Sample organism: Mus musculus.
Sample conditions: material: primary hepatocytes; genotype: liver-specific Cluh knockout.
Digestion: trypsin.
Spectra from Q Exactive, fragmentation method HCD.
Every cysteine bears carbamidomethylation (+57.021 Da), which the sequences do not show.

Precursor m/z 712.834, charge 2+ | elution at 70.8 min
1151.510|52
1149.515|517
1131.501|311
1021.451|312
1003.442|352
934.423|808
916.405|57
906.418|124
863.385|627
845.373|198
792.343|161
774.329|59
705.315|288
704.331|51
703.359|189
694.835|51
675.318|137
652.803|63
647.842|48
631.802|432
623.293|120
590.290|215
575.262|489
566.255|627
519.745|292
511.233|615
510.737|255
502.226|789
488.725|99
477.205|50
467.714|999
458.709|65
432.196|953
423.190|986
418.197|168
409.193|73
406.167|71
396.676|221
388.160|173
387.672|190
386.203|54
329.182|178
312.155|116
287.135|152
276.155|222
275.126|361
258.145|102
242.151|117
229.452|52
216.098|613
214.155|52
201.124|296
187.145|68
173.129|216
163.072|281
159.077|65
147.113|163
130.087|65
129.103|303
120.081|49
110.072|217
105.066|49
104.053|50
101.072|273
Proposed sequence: HHMALDSAASQLSG - very strong, 99%
PTMs: none
Elemental formula: C58H93N19O21S
Explained intensity: 86%
Bonds covered: 12 of 13
Protein match: Receptor expression-enhancing protein 6 (Reep6, Q9JM62)
Location: 147-160
Organism: Mus musculus
Precursor neutral mass: 1423.653 Da
Specificity: one end was not made by the enzyme
Annotated peaks:
b9^2: 467.714
b8-H2O^2: 423.190
b8^2: 432.196
b9: 934.423
b10-H2O^2: 502.226
b11-H2O^2: 566.255
b8: 863.385
b10^2: 511.233
SQ internal: 216.098
b11: 1149.515
b11^2: 575.262
b12^2: 631.802
b2: 275.126
b10-H2O: 1003.442
b10: 1021.451
b11-H2O: 1131.501
LS internal: 201.124
b6: 705.315
y2: 163.072
immonium Q: 101.072
y3: 276.155
b7^2: 396.676
immonium H: 110.072
LS-CO internal: 173.129
b5: 590.290
b8-H2O: 845.373
b7-H2O^2: 387.672
SQL internal: 329.182
b3-H2O: 388.160
b7: 792.343
ASQ internal: 287.135
b13^2: 675.318
b12-NH3^2: 623.293
QL internal: 242.151
y3-H2O: 258.145
b3: 406.167
b9-H2O^2: 458.709
SA internal: 159.077
b7-H2O: 774.329
b9-H2O: 916.405
y4-H2O: 386.203
QL-CO internal: 214.155
b4: 477.205
immonium M: 104.053